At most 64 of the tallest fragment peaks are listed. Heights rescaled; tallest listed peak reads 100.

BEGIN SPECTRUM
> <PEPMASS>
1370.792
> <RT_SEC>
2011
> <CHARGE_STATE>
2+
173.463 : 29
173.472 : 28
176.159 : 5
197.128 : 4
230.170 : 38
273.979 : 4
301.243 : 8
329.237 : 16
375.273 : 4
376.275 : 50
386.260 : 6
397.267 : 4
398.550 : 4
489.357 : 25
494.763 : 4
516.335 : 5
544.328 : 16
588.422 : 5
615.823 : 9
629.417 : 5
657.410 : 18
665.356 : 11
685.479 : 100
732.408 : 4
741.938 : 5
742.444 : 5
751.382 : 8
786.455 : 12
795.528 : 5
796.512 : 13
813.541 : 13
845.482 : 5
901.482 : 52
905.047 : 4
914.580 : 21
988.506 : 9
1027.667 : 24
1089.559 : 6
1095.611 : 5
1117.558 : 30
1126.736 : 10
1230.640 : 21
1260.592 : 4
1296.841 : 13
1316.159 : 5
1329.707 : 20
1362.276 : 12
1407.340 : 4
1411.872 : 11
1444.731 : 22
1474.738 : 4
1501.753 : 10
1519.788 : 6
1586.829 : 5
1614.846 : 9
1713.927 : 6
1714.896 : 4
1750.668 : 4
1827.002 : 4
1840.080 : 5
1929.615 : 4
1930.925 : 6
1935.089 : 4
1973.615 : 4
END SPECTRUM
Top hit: [TMT6plex]-VGGTIEDSELVDGLVLTQPVIK[TMT6plex], 99%
PTMs: a TMT 6/10/11-plex tag on the N-terminus and a TMT 6/10/11-plex tag on K22; Elemental formula: C117[13C]8H212N26[15N]2O39; Calculated monoisotopic mass: 2739.5676 Da; Explained intensity: 75%; Bonds covered: 20 of 21; Protein: T-complex protein 1 subunit delta (CTHT_0054460, G0SBR0); Residues: 230-251; Organism: Chaetomium thermophilum
Assigned peaks: {"685.48": "y4", "901.48": "b7", "376.28": "y1", "230.17": "cleaved tag", "1117.56": "b9", "489.36": "y2", "1027.67": "y7", "1444.73": "b12", "914.58": "y6", "1230.64": "b10", "1329.71": "b11", "657.41": "b5", "329.24": "b1", "544.33": "b4", "796.51": "y5-NH3", "813.54": "y5", "1296.84": "y10", "786.46": "b6", "1362.28": "parent-NH3^2", "1411.87": "y11", "1126.74": "y8", "1501.75": "b13", "1614.85": "b14", "988.51": "b8", "301.24": "a1", "1713.93": "b15", "386.26": "b2", "1089.56": "a9", "588.42": "y3", "1840.08": "y15", "629.42": "a5", "516.34": "a4", "197.13": "internal PV", "1827.00": "b16"}

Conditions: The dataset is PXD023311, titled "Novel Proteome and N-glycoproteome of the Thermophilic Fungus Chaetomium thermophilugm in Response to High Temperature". Biological source: Thermochaetoides thermophila. The sample: strain: CGMCC 3.17990; material: mycelium; medium: CCM medium; time: 3 days growth; temperature: 30, 50 and 55 °C mixed in one TMT set; fraction: 16. The enzyme used for digestion was trypsin. Mass spectrometer Q Exactive Plus, fragmentation HCD.